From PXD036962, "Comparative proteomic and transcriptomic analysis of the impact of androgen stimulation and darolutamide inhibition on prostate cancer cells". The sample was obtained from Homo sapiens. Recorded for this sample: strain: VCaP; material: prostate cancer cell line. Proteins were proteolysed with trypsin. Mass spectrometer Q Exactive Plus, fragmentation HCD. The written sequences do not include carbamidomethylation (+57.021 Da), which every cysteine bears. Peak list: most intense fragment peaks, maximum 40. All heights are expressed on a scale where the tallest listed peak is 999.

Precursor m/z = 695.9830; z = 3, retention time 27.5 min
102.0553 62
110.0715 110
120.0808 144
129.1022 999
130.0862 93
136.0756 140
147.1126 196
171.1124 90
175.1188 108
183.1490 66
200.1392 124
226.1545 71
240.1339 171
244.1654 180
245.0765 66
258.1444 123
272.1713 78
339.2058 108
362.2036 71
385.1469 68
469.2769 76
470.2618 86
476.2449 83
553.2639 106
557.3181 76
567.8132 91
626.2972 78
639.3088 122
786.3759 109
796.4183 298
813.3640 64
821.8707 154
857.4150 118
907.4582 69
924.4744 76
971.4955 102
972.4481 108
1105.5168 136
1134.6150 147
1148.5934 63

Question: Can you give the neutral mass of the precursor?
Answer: In daltons, 2084.927, from (m/z − 1.00728) × 3.

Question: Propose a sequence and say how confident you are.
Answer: EDAKPSKDNEDAFYNSQK
Estimated probability: 0.99

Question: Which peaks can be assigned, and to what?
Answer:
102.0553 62 a1
110.0715 110 n/a
120.0808 144 imm. F
129.1022 999 y1-H2O
130.0862 93 y1-NH3
136.0756 140 imm. Y
147.1126 196 y1
171.1124 90 n/a
175.1188 108 n/a
183.1490 66 n/a
200.1392 124 n/a
226.1545 71 n/a
240.1339 171 n/a
244.1654 180 n/a
245.0765 66 b2
258.1444 123 y2-NH3
272.1713 78 n/a
339.2058 108 n/a
362.2036 71 y3
385.1469 68 n/a
469.2769 76 n/a
470.2618 86 n/a
476.2449 83 y4
553.2639 106 n/a
557.3181 76 n/a
567.8132 91 n/a
626.2972 78 n/a
639.3088 122 y5
786.3759 109 y6
796.4183 298 n/a
813.3640 64 y14-NH3++
821.8707 154 y14++
857.4150 118 y7
907.4582 69 n/a
924.4744 76 n/a
971.4955 102 n/a
972.4481 108 y8
1105.5168 136 n/a
1134.6150 147 n/a
1148.5934 63 n/a

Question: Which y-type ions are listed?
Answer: y1, y3, y4, y5, y6, y7, y8 and y14.

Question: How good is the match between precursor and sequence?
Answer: -0.7 ppm, based on a calculated m/z of 695.9835.